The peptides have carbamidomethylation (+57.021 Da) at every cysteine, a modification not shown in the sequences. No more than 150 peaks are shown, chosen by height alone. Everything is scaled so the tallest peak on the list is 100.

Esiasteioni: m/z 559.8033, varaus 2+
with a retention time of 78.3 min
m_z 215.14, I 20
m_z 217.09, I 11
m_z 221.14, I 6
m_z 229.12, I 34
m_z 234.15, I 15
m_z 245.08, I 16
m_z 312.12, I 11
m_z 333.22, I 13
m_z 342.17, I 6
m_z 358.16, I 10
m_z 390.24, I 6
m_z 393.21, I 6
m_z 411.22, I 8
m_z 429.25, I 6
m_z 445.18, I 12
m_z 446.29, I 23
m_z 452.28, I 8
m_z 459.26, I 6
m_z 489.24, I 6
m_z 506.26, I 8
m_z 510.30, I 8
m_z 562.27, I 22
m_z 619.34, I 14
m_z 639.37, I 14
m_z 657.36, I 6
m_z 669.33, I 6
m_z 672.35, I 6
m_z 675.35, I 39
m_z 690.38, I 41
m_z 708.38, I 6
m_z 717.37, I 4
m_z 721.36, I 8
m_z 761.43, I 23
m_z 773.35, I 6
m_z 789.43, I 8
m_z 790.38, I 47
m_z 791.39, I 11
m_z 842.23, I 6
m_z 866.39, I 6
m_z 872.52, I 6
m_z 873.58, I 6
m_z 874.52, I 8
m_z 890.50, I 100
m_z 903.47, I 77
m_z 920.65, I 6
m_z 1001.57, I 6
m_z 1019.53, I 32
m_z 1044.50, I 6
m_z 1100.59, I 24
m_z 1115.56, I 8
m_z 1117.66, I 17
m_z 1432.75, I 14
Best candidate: VETVEDLVSK
Estimated confidence: confident
Intensity explained: 34% | Bonds covered: 7 of 9
Annotated peaks:
b2	229.12
y2	234.15
y3	333.22
b4-18	411.22
y4	446.29
y6-18	672.35
y6	690.38
y7	789.43
y8	890.50
y9	1019.53

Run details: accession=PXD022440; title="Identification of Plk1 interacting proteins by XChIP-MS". The analysed material came from Xenopus laevis. Conditions of this sample: material: chromatin immunoprecipitate from sperm nuclei replicated in egg extract; extract: formaldehyde cross-linked chromatin immunoprecipitation, in-gel tryptic digest. The proteins underwent trypsin digestion. Mass spectrometer used: TripleTOF 4600.